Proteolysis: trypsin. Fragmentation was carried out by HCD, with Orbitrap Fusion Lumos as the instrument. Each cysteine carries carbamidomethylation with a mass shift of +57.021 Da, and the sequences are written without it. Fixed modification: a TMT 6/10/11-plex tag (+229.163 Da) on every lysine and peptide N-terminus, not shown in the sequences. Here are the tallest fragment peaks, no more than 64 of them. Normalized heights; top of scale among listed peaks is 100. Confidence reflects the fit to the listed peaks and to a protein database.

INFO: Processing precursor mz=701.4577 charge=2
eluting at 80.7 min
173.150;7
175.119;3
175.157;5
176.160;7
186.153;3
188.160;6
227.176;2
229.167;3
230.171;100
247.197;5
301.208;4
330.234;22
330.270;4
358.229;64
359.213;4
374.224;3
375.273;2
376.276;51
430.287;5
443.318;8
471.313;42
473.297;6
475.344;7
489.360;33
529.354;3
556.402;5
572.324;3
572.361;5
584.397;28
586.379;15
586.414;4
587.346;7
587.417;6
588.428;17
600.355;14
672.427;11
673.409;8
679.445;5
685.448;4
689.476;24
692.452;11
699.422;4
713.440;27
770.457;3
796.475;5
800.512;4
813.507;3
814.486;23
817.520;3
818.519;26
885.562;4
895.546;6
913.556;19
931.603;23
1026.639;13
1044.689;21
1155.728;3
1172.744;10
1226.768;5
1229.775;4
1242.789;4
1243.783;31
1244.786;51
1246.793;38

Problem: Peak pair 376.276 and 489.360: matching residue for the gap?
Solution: Gap of 113.084 observed, consistent with residue mass 113.084 for leucine or isoleucine (L/I).

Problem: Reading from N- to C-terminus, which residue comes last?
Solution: K (lysine).

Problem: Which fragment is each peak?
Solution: y_1+ +K (376.276); y_2+ +L (489.360); y_3+ +V (588.428); y_4+ +T (689.476); y_5+ +E (818.519); y_6+ +L (931.603); y_7+ +L (1044.689); b_1+ +Q (358.229); b_2+ +L (471.313); b_3+ +L (584.397); b_4+ +E (713.440); b_5+ +T (814.486); b_6+ +V (913.556); b_7+ +L (1026.639); y_5-H2O+ (800.512); b_5-H2O+ (796.475); b_6-H2O+ (895.546); a_1+ (330.234); a_2+ (443.318); a_3+ (556.402); a_4+ (685.448); a_6+ (885.562); p-H2O++ (692.452); int LL (227.176); cleaved tag (230.171)

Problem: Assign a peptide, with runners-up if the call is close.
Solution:
1. QLLETVLK, confident, 99%

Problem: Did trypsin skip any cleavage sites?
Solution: No.

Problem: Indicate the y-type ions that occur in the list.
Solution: y1, y2, y3, y4, y5, y6 and y7.